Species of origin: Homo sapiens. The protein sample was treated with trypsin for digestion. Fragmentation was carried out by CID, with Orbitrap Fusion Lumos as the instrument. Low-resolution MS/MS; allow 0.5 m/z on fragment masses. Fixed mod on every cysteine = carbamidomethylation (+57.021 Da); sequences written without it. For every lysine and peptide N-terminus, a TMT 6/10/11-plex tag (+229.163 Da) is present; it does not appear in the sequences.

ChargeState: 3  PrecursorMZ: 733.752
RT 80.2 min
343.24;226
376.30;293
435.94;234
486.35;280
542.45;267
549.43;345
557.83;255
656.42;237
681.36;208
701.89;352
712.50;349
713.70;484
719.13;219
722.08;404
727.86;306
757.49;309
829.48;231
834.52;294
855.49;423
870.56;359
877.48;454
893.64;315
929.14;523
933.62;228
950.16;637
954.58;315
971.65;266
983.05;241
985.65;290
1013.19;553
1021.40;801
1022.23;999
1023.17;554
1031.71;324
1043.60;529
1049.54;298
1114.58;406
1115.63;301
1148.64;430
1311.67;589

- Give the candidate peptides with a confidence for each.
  {"ALQNTITSGIVSSAQRPAR": "99%"}

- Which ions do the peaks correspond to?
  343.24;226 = y3+
376.30;293 = unassigned
435.94;234 = b6++
486.35;280 = y9++
542.45;267 = b3+
549.43;345 = b9-H2O++
557.83;255 = unassigned
656.42;237 = b4+
681.36;208 = y6-NH3+
701.89;352 = unassigned
712.50;349 = unassigned
713.70;484 = unassigned
719.13;219 = unassigned
722.08;404 = y14++
727.86;306 = parent-H2O+++
757.49;309 = b5+
829.48;231 = y16++
834.52;294 = unassigned
855.49;423 = unassigned
870.56;359 = b6+
877.48;454 = unassigned
893.64;315 = y17++
929.14;523 = b16++
933.62;228 = unassigned
950.16;637 = y18++
954.58;315 = unassigned
971.65;266 = y9+ or b7+
983.05;241 = unassigned
985.65;290 = unassigned
1013.19;553 = b18++
1021.40;801 = unassigned
1022.23;999 = unassigned
1023.17;554 = unassigned
1031.71;324 = unassigned
1043.60;529 = unassigned
1049.54;298 = unassigned
1114.58;406 = unassigned
1115.63;301 = unassigned
1148.64;430 = unassigned
1311.67;589 = unassigned